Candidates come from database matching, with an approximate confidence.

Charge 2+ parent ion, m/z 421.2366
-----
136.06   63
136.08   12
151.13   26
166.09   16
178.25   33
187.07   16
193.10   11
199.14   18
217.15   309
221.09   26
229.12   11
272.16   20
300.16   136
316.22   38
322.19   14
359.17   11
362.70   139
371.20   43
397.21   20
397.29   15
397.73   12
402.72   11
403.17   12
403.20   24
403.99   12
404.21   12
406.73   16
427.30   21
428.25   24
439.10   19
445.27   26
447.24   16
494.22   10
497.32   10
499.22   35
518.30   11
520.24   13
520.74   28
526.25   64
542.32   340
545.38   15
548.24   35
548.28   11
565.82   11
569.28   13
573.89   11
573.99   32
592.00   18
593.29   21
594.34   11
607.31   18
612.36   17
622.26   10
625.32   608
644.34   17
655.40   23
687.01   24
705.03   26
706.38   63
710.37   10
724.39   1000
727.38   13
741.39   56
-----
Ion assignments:
724.39,b(7)
625.32,b(6)
542.32,y(5)
217.15,y(2)
300.16,b(3)
526.25,b(5)
706.38,b(7)-H2O
316.22,y(3)
445.27,y(4)
655.40,y(6)
272.16,a(3)
397.21,b(4)
607.31,b(6)-H2O
199.14,y(2)-H2O
187.07,b(2)
229.12,int. DI
Proposed peptides:
  ADIPEVVV, probability 0.99
PTMs: none
Molecular formula: C38H64N8O13
Calculated monoisotopic mass: 840.4593 Da
Explained intensity: 72%
Backbone bonds with an ion: 6 of 7
Neutral mass: 840.459 Da
Order not shown by the fragments: A1-D2

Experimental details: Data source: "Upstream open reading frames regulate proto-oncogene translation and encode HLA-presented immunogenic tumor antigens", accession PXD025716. Sampled organism(s): Homo sapiens. Conditions of this sample: material: CD34-enriched hematopoietic progenitor cells from mobilized blood; clinical group: benign (no hematological malignancy); extract: HLA class I peptides (W6/32 immunoaffinity); method: nano-LC-MS/MS, Orbitrap Fusion Lumos, CID, positive. No protease digestion was performed before the peptides were measured. Peptides were fragmented with CID.